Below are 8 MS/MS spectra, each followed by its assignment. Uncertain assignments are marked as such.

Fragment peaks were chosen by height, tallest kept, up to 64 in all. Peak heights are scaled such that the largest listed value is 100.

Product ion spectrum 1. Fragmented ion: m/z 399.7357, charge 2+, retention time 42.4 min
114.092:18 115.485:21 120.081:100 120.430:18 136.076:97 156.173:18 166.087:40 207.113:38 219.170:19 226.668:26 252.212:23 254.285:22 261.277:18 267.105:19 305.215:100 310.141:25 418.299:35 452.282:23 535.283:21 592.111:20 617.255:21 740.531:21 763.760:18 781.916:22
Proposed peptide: no reliable match

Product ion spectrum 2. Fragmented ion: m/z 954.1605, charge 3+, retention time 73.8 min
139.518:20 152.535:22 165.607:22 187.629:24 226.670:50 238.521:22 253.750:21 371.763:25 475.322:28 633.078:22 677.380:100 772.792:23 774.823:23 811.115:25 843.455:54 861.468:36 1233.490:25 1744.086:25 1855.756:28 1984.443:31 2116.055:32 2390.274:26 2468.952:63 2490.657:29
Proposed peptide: no reliable match

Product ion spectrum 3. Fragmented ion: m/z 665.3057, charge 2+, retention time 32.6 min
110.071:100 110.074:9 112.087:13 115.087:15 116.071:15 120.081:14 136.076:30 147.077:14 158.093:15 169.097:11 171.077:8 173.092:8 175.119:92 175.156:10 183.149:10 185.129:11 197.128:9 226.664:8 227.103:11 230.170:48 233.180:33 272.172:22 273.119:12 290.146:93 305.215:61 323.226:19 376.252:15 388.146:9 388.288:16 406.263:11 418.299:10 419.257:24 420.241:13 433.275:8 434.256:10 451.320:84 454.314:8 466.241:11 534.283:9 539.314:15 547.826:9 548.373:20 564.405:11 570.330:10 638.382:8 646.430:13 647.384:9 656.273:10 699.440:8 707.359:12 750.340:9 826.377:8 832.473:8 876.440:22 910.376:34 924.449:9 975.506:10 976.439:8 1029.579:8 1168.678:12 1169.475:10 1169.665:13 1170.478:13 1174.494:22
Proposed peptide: [+304.2071]-DSC[+45.9877]IGVDDR - fair, 75% / other - speculative, 25%
Ions assigned: [(175.119, "y1"), (290.146, "y2"), (910.376, "y8"), (420.241, "b1"), (656.273, "b3"), (826.377, "b5"), (158.093, "y1-NH3"), (273.119, "y2-NH3"), (388.146, "y3-NH3"), (112.087, "imm R-NH3"), (305.215, "tag ion")]

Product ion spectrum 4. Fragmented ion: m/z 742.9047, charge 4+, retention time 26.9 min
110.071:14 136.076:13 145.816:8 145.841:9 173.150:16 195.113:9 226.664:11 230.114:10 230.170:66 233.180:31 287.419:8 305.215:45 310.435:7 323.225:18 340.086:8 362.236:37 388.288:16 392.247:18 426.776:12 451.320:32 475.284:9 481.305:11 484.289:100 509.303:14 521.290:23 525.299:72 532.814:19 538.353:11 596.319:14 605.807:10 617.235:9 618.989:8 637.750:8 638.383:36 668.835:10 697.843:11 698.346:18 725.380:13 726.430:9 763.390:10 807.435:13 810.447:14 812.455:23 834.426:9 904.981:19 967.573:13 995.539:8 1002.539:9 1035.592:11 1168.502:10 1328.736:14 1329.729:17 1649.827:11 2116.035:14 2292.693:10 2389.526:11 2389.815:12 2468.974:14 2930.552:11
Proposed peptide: no reliable match

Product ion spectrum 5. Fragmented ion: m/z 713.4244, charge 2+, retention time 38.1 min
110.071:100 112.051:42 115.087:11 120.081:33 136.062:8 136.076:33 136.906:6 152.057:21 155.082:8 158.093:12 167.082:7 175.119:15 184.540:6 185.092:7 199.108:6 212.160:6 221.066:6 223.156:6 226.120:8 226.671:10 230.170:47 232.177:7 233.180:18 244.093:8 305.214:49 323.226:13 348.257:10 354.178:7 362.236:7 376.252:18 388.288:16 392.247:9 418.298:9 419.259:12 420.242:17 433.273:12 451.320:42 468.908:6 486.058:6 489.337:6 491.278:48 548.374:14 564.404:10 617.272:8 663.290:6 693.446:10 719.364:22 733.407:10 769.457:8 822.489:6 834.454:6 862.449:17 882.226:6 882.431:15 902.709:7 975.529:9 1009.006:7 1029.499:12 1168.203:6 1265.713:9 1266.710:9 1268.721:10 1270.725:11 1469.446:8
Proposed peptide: [+304.2071]-ADIEEIK[+304.2071] - good, 90%
Theoretical neutral mass: 1424.8372 Da
Bonds covered: 6 of 6
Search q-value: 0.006
Protein: Nucleobindin-2 (NUCB2, P80303)
Ions assigned: [(451.320, "y1"), (564.404, "y2"), (693.446, "y3"), (822.489, "y4"), (376.252, "b1"), (491.278, "b2"), (733.407, "b4"), (862.449, "b5"), (975.529, "b6"), (348.257, "a1"), (834.454, "a5"), (305.214, "tag ion")]

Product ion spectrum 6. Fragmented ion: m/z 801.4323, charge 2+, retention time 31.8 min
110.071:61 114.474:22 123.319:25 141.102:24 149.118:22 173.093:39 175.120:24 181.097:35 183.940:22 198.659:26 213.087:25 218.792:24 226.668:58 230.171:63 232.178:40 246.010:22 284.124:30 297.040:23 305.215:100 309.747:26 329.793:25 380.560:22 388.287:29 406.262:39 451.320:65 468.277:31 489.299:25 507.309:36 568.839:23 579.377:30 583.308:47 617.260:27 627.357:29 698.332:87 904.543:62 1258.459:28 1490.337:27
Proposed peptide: [+304.2071]-YDDPEVQK[+304.2071] - tentative, 60% / other - tentative, 40%
Ions assigned: [(451.320, "y1"), (579.377, "y2"), (904.543, "y5"), (468.277, "b1"), (583.308, "b2"), (698.332, "b3"), (305.215, "tag ion")]

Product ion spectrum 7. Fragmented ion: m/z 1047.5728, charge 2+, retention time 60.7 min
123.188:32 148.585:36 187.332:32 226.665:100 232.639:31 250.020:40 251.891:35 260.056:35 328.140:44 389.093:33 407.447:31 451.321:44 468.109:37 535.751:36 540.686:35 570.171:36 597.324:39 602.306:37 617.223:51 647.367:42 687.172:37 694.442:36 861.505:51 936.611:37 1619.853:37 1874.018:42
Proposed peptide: no peptide assigned

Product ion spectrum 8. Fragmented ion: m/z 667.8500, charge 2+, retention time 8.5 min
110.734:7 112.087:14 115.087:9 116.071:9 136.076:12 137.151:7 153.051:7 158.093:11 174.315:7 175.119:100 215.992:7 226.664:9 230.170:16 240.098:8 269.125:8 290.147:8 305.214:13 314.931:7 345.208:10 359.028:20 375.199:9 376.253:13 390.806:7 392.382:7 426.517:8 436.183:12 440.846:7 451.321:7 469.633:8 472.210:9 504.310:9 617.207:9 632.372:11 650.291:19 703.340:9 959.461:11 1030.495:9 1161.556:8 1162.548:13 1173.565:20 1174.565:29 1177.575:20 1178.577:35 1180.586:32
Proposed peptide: [+304.2071]-AQQQAEAER - tentative, 55% / other - tentative, 45%
Ions assigned: [(175.119, "y1"), (375.199, "y3"), (703.340, "y6"), (959.461, "y8"), (376.253, "b1"), (504.310, "b2"), (632.372, "b3"), (158.093, "y1-NH3"), (112.087, "imm R-NH3"), (305.214, "tag ion")]

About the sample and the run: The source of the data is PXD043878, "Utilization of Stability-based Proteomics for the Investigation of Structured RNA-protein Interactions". organism=Homo sapiens. Recorded for this sample: strain: LNCaP; material: nuclear lysate. Protein cleavage by trypsin. For these measurements the instrument was Orbitrap Exploris 480 and fragmentation was done by HCD.